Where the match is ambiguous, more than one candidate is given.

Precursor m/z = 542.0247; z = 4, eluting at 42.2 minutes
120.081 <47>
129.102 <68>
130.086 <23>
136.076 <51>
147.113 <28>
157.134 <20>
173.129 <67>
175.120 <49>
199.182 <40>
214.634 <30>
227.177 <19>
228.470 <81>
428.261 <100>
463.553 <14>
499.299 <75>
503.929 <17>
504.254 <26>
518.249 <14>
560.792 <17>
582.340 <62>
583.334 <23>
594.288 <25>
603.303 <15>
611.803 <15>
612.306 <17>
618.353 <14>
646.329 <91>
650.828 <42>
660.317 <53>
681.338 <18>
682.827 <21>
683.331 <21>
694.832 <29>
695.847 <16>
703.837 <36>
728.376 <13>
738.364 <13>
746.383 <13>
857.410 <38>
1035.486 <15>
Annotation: 428.261: y_4+ | 646.329: y_6+ | 499.299: y_5+ | 582.340: y_6-CH4SO+ | 660.317: b_11++ | 136.076: immonium Y | 175.120: y_1+ | 703.837: b_12++ | 214.634: y_4++ | 694.832: b_12-H2O++ | 594.288: b_10-H2O++ | 612.306: b_16+++ | 695.847: y_13-NH3++ | 603.303: b_10++ | 1035.486: b_8+ | 518.249: b_8++
Peptide matches:
- TDKQRENYLGNSLM(ox)APVGR [near certain, 99%]
PTMs: oxidation on M14 | Chemical formula: C90H149N29O31S | Bonds covered: 9 of 18 | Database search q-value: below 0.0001

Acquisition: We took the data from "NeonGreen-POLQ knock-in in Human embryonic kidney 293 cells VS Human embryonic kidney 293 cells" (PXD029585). Species of origin: Homo sapiens. Recorded for this sample: strain: HEK-293T; material: nuclear extract; extract: mNeonGreen-Trap immunoprecipitation. The proteins had been digested by trypsin. Spectra were recorded on Orbitrap Exploris 480 using HCD fragmentation.